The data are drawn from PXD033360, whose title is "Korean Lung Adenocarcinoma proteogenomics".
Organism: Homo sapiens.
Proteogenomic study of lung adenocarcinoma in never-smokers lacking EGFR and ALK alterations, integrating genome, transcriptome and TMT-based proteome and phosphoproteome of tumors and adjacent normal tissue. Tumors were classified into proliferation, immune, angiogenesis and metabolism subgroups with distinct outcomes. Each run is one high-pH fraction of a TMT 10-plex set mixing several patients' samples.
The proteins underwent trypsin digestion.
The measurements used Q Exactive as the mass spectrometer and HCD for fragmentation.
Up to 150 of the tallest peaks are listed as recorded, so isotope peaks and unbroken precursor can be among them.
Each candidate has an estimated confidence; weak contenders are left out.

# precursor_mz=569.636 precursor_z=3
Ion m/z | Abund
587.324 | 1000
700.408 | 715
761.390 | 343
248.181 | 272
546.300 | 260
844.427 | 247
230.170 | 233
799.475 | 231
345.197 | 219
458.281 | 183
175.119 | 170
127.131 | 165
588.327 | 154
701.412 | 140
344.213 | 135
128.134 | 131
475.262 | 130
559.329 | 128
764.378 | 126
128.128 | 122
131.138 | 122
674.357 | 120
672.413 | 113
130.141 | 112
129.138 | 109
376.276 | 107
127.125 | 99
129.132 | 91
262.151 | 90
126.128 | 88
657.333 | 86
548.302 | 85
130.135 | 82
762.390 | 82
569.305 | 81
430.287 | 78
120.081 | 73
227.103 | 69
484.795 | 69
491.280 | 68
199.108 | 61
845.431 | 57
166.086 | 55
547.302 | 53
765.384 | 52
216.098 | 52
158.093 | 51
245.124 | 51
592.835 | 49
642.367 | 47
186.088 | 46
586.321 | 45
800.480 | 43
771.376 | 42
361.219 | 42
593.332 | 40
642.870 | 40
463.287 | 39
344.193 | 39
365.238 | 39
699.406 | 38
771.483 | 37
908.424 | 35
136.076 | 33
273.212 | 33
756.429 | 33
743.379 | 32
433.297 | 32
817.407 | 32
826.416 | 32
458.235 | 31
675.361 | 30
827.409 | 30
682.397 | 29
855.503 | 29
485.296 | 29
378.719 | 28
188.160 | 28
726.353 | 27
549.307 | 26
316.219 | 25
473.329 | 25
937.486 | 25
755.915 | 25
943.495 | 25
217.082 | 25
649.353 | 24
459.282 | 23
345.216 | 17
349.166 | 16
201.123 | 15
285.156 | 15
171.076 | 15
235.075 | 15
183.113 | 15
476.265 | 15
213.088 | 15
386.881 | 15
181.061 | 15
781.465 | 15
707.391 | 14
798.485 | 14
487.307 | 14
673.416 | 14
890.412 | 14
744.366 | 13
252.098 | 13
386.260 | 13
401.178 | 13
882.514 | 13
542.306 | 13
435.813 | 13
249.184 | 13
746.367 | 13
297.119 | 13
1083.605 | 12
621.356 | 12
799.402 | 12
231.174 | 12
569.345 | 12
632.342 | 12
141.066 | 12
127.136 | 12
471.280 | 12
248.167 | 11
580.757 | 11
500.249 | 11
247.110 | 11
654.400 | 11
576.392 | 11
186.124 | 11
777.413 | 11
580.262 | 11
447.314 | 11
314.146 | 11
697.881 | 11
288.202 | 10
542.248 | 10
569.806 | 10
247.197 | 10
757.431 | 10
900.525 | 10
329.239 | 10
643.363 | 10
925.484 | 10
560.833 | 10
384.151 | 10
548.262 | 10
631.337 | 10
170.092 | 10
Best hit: [+229.1629]-DIELVM[+15.9949]SQANVSR (99%)
Modifications: a TMT 6/10/11-plex tag on the N-terminus and oxidation on M6 | Backbone bonds with an ion: 12 of 12 | Protein match: Nascent polypeptide-associated complex subunit alpha (NACA, Q13765) | Location: 180-192 | Organism: Homo sapiens | Measured neutral mass: 1705.886 Da | Order not fixed by the main ion series: none
Annotation: 175.119 -> y_1, 262.151 -> y_2, 361.219 -> y_3, 475.262 -> y_4, 546.300 -> y_5, 674.357 -> y_6, 761.390 -> y_7, 908.424 -> y_8, 345.197 -> b_1, 458.281 -> b_2, 587.324 -> b_3, 700.408 -> b_4, 799.475 -> b_5, 158.093 -> y_1-NH3, 245.124 -> y_2-NH3, 344.193 -> y_3-NH3, 458.235 -> y_4-NH3, 657.333 -> y_6-NH3, 743.379 -> y_7-H2O, 744.366 -> y_7-NH3, 844.427 -> y_8-CH4SO, 890.412 -> y_8-H2O, 943.495 -> y_9-CH4SO, 682.397 -> b_4-H2O, 781.465 -> b_5-H2O, 882.514 -> b_6-CH4SO, 430.287 -> a_2, 559.329 -> a_3, 672.413 -> a_4, 771.483 -> a_5, 548.302 -> parent-CH4SO 3+, 186.088 -> AN internal, 216.098 -> SQ internal, 235.075 -> M[+15.9949]S internal, 247.110 -> VM[+15.9949] internal, 285.156 -> ANV internal, 314.146 -> QAN internal, 401.178 -> SQAN internal, 230.170 -> whole tag, 126.128 -> reporter ion, 127.125 -> reporter ion, 127.131 -> reporter ion, 127.136 -> reporter ion, 128.128 -> reporter ion, 128.134 -> reporter ion, 129.132 -> reporter ion, 129.138 -> reporter ion, 130.135 -> reporter ion, 130.141 -> reporter ion, 131.138 -> reporter ion, 231.174 -> whole tag iso1, 459.282 -> b_2 iso1, 476.265 -> y_4 iso1, 547.302 -> y_5 iso1, 588.327 -> b_3 iso1, 673.416 -> a_4 iso1, 675.361 -> y_6 iso1, 701.412 -> b_4 iso1, 762.390 -> y_7 iso1, 800.480 -> b_5 iso1, 845.431 -> y_8-CH4SO iso1